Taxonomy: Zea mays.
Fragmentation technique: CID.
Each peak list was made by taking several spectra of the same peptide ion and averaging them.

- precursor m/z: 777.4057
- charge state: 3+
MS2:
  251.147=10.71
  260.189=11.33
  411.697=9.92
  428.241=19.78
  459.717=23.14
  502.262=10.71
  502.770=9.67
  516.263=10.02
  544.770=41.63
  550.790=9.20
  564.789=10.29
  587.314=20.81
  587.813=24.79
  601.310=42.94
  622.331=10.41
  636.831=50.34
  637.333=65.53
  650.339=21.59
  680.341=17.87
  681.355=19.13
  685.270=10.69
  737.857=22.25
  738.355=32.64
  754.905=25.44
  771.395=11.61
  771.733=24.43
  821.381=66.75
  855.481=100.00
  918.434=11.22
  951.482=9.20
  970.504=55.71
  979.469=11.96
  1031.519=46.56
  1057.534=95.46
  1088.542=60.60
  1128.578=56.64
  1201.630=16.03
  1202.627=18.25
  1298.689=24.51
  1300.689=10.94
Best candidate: LHPGGPFDPLGLASDPDQ[Deamidated]AAILK, 99%
PTMs: deamidation on Q18 | Molecular formula: C106H164N26O33 | Calculated monoisotopic mass: 2329.1954 Da | Bonds covered: 11 of 22 | Stretches of unproven order: L1-H2, P3-D8, P16-A20, L22-K23
Fragment ions:
  821.381 b8
  637.333 b13++ M+1
  1088.542 b11
  636.831 b13++
  1031.519 b10
  601.310 b12++
  544.770 b11++
  738.355 b15++ M+1
  771.733 prec-NH3+++
  459.717 b9++
  737.857 b15++
  650.339 y13++
  1202.627 b12 M+1
  680.341 b14++
  1201.630 b12
  979.469 b20++
  771.395 prec-H2O+++
  260.189 y2
  918.434 b9
  251.147 b2
  516.263 b10++